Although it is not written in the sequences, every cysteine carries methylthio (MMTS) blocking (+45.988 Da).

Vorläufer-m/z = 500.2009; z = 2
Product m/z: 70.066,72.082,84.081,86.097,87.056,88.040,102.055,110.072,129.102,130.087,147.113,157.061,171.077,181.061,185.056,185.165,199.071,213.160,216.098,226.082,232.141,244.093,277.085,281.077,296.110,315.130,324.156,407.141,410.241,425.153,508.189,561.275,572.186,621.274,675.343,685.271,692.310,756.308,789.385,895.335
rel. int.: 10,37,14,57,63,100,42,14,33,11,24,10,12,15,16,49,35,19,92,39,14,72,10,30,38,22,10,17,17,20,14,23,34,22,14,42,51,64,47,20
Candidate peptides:
- NEALM[+15.9949]ECK - very strong
Protein match: PHD finger protein 3 (PHF3, Q92576); Protein positions: 270-277; Species: Homo sapiens; Observed mass: 998.387 Da
Fragment assignments: a2 (216.098) | b2 (244.093) | y6 (756.308) | a1 (87.056) | immonium L/I (86.097) | y6-CH4SO (692.310) | y5 (685.271) | immonium E (102.055) | b2-H2O (226.082) | y2 (296.110) | y4 (572.186) | y1-H2O (129.102) | y1 (147.113) | y5-CH4SO (621.274) | b3 (315.130) | y3 (425.153) | y3-H2O (407.141) | y4-CH4SO (508.189) | immonium K-NH3 (84.081) | y1-NH3 (130.087) | int M[+15.9949]E (277.085)

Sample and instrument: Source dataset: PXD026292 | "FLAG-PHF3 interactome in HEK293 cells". This one is from Homo sapiens. Experimental condition: strain: HEK293T; material: cells (anti-FLAG immunoprecipitate); time: 48 h after transfection. The peptides result from digestion with trypsin. Instrument: Q Exactive; fragmentation: HCD.